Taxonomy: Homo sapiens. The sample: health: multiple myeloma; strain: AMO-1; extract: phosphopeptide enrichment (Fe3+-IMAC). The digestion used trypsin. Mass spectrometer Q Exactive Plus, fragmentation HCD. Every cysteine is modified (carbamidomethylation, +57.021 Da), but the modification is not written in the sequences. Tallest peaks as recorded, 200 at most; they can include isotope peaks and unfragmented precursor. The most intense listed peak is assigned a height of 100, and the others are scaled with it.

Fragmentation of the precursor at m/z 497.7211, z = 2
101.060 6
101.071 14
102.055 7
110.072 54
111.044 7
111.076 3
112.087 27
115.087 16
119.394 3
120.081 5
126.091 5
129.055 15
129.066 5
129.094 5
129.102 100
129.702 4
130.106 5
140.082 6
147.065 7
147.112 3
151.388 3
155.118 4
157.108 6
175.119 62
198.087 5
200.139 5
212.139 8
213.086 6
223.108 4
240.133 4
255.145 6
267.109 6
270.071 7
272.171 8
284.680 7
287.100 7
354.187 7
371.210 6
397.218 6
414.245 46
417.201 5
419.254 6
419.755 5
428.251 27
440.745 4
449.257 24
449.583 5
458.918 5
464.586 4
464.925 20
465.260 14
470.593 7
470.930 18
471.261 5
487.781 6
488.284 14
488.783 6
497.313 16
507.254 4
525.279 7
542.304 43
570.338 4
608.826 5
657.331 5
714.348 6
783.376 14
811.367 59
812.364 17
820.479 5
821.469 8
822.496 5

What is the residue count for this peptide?
Length: 9 residues.

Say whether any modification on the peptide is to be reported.
Yes, the peptide has phosphorylation on S2.

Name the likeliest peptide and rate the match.
LS[+79.9663]GDQPAAR (near certain)

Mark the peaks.
175.119 → y1
414.245 → y4
542.304 → y5
112.087 → Imm-R-NH3
783.376 → y8-H3PO4
101.071 → Imm-Q
525.279 → y5-NH3
397.218 → y4-NH3
157.108 → y1-H2O
714.348 → y7
657.331 → y6
240.133 → b3-H3PO4

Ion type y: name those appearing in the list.
y1, y4, y5, y6 and y7.

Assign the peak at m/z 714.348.
mz=714.348; ion=y7; description=the last 7 residues (GDQPAAR), charge 1+